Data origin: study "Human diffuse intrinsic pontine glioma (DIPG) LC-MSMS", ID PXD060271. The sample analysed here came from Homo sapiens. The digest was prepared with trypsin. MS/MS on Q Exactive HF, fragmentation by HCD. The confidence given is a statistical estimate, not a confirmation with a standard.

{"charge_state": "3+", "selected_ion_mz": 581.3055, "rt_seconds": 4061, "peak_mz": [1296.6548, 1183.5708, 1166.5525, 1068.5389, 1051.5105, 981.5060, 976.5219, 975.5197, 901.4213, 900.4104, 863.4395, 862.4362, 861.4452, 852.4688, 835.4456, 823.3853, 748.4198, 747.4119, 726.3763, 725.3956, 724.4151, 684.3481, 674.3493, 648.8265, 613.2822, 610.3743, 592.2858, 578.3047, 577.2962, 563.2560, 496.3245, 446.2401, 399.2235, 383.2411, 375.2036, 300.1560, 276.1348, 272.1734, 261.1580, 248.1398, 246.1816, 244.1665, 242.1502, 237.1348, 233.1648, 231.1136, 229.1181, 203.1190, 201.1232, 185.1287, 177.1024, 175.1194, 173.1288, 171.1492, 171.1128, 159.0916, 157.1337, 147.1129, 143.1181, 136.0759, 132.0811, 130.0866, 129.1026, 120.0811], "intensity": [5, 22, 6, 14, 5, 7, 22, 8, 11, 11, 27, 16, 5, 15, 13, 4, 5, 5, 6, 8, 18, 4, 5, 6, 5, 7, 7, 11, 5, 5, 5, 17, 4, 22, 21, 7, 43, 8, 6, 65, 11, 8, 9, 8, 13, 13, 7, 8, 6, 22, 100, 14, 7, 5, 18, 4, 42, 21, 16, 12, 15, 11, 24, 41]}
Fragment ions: 147.1129 y1 +K | 246.1816 y2 +V | 383.2411 y3 +H | 496.3245 y4 +I | 610.3743 y5 +N | 724.4151 y6 +N | 852.4688 y7 +Q | 981.5060 y8 +E | 1068.5389 y9 +S | 1183.5708 y10 +D | 592.2858 y10(2+) | 1296.6548 y11 +L | 648.8265 y11(2+) | 684.3481 y12(2+) +A | 276.1348 b2 +(+57.02)-FA | 375.2036 b3 +V | 446.2401 b4 +A | 674.3493 b6 +LD | 129.1026 y1-18 | 130.0866 y1-17 | 835.4456 y7-17 | 1051.5105 y9-17 | 1166.5525 y10-17 | 177.1024 a1 | 248.1398 a2 | 143.1181 int(AV-28) | 157.1337 int(AL-28) | 171.1128 int(AV) | 185.1287 int(AL) | 201.1232 int(LD-28) | 229.1181 int(LD) | 237.1348 int(HV) | 242.1502 int(AVA) | 300.1560 int(ALD) | 399.2235 int(VALD) | 120.0811 Imm-F
Matches:
  (+57.02)-FAVALDSEQNNIHVK: 70%
Neutral mass: 1740.895 Da